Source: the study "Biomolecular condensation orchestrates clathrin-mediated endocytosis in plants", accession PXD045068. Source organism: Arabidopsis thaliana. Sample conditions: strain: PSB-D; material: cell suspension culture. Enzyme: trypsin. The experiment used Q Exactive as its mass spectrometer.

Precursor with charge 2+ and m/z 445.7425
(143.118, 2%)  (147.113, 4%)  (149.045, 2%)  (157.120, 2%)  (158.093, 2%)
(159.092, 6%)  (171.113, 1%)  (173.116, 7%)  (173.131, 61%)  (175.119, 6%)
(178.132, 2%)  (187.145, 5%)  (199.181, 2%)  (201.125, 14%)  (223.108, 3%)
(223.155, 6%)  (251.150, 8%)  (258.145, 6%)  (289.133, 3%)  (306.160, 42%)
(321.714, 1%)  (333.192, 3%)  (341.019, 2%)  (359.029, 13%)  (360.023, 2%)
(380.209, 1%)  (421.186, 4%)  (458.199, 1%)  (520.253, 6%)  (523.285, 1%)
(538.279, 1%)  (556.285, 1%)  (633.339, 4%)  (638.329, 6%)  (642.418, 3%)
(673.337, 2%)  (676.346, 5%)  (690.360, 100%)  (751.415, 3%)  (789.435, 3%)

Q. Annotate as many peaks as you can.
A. 175.119 [y1 +R], 306.160 [y2 +M], 421.186 [y3 +D], 520.253 [y4 +V], 633.339 [y5 +L], 690.360 [y6 +G], 789.435 [y7 +V], 201.125 [b2 +TV], 258.145 [b3 +G], 158.093 [y1-NH3], 289.133 [y2-NH3], 673.337 [y6-NH3], 173.131 [a2], 143.118 [int(GL-CO)], 171.113 [int(GL)]

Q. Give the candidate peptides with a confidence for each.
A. TVGLVDMR
P(correct): 99%
Alternative assignments: -

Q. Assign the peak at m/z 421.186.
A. m/z: 421.186 | Ion: y3 | Description: the last 3 residues (DMR), charge 1+

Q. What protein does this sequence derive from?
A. Glycine-rich domain-containing protein 1 (GRDP1, Q9ZQ47), residues 618 to 625 (shared; other genes: 5).

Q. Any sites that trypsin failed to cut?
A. Missed cleavages: none.

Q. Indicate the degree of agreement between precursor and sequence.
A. +1.5 ppm, based on a calculated m/z of 445.7418.